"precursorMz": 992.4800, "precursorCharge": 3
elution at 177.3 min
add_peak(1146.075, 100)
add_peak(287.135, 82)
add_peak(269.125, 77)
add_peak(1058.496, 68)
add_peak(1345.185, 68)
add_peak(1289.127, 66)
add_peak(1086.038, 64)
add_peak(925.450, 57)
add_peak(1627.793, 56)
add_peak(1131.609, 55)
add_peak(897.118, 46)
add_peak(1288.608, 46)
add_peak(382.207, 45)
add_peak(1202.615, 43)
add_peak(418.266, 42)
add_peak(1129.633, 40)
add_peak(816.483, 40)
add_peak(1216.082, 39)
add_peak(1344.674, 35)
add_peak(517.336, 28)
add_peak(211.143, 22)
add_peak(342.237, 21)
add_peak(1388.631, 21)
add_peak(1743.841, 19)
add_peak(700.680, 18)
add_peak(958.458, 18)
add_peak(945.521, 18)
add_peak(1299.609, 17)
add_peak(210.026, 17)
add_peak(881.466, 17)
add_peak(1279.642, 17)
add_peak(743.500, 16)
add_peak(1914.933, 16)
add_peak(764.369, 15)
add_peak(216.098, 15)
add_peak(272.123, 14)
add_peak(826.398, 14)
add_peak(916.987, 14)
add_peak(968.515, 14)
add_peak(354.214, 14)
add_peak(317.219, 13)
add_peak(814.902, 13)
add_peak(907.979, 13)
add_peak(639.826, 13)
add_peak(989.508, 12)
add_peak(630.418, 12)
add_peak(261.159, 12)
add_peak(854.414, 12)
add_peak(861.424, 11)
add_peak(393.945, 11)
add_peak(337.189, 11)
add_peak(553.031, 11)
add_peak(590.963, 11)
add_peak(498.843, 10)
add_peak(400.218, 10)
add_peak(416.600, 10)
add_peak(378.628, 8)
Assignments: 517.336 = y4+; 816.483 = y7+ +GLE; 945.521 = y8+ +E; 1131.609 = y9+ +W; 1627.793 = y13+; 1914.933 = y16+ +TAD; 1288.608 = y22++; 287.135 = b3+ +ANT; 400.218 = b4+ +I; 269.125 = b3-H2O+; 382.207 = b4-H2O+; 1388.631 = b14-NH3+
Best candidate: ANTIFTNVAETADGEYFWEGLEKELK
Probability correct: 90%
Formula: C135H199N31O45
Share of listed intensity explained: 30%
Backbone bonds with an ion: 8 of 25
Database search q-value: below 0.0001
From protein: Phosphoenolpyruvate carboxykinase [GTP] (pck-1, O44906)
Protein positions: 371-396
Species: Caenorhabditis elegans
Neutral mass: 2974.418 Da
Order not fixed by the main ion series: A1-T3, F5-E10, T11-D13, G14-F17, G20-E22, K23-K26

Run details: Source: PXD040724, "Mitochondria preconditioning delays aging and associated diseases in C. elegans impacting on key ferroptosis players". Sample from Caenorhabditis elegans. Sample conditions: material: whole worms; extract: tryptic digest of worm lysate. Protease for the digest: trypsin. The instrument in this experiment was Q Exactive.